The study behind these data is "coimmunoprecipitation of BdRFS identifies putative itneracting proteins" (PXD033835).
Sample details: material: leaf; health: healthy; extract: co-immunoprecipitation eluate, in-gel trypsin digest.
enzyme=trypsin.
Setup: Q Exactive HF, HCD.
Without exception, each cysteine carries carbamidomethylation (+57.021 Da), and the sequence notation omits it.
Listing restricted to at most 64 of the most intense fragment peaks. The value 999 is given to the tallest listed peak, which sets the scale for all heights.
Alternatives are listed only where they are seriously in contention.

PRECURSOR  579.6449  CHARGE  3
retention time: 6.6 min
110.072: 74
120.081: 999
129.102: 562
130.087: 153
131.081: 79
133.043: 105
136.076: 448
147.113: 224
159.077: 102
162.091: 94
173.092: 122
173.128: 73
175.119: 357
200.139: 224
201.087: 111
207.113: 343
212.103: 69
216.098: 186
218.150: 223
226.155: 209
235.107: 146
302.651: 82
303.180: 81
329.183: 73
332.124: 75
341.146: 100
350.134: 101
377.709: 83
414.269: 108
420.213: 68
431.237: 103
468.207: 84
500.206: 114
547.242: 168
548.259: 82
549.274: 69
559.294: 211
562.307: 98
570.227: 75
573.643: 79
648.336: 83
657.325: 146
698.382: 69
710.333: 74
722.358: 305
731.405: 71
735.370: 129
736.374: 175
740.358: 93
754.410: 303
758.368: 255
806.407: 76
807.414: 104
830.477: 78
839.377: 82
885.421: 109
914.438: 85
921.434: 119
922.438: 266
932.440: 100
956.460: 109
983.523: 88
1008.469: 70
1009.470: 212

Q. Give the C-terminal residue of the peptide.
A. The residue is lysine (K).

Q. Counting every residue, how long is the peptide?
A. Residues: 15.

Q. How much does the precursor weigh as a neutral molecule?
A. A neutral mass of 1735.913 Da follows from (m/z − 1.00728) × 3.

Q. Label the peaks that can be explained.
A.
y1 +K 147.113
y2 +A 218.150
y4 +PV 414.269
y6(2+) +NE 329.183
y7 +P 754.410
y7(2+) 377.709
b5 657.325
b6 +T 758.368
b8 +PK 983.523
y1-H2O 129.102
y1-NH3 130.087
y2-H2O 200.139
y13-NH3(2+) 731.405
b6-H2O 740.358
precursor-H2O(3+) 573.643

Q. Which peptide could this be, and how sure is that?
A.
1) EERLETPKPNEPVAK (99%)